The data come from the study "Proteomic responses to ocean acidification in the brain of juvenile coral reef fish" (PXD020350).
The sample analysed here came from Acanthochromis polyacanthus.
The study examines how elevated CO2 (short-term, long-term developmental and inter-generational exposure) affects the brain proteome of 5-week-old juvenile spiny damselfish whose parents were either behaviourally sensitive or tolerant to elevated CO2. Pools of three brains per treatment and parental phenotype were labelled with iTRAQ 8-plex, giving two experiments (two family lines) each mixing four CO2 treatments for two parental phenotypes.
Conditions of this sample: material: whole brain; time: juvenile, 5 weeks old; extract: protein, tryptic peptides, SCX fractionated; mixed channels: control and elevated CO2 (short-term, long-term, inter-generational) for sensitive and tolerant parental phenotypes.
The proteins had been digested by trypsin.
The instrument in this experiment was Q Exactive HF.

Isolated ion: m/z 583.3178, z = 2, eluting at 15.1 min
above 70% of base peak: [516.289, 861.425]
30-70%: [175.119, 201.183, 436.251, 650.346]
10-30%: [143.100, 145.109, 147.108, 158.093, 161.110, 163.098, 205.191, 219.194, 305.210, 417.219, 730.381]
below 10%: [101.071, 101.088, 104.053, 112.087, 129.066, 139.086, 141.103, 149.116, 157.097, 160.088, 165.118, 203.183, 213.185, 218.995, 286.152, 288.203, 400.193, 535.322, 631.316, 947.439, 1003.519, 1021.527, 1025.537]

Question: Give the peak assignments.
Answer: y1 175.119, y4 417.219, y5 516.289, y6 631.316, y7 730.381, b1 436.251, b2 535.322, b3 650.346, y1-17 158.093, y2-17 286.152, y4-17 400.193, int VG 157.097, immonium Q 101.071, immonium M 104.053, immonium R-17 112.087, tag ion 305.210

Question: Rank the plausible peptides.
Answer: [iTRAQ8plex]-MVDVGGQR [0.99]